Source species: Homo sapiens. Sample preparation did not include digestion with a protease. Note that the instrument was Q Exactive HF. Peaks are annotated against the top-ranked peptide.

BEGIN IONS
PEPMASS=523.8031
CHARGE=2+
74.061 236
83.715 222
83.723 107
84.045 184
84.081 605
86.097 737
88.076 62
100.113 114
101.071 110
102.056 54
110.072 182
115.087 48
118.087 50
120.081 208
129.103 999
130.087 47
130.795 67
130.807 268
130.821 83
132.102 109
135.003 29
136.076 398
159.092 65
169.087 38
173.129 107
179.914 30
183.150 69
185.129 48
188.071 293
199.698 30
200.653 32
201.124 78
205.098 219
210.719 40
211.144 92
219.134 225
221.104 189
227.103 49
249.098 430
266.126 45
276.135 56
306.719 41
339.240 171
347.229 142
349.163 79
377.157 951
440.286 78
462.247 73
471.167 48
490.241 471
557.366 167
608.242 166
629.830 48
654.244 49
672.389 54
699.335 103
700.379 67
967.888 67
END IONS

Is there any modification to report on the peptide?
Modified: yes (cyclisation to pyroglutamate on the N-terminus).

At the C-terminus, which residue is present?
Valine, i.e. V.

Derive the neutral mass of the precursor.
Evaluating 2 × (m/z − 1.00728) gives 1045.592 Da.

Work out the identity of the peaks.
118.087 y1
219.134 y2
347.229 y3
557.366 y5
249.098 b2
377.157 b3
490.241 b4
700.379 b6
201.124 y2-H2O
84.045 a1
221.104 a2
349.163 a3
462.247 a4
183.150 int. LP-CO
211.144 int. LP
266.126 int. HQ
339.240 int. PIK
440.286 int. PIKT
74.061 Imm-T
84.081 Imm-K-NH3
86.097 Imm-L/I
101.071 Imm-Q
110.072 Imm-H

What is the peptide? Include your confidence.
[Gln->pyro-Glu]-QHQLPIKTV (prob. 0.99)

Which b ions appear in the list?
b2, b3, b4 and b6.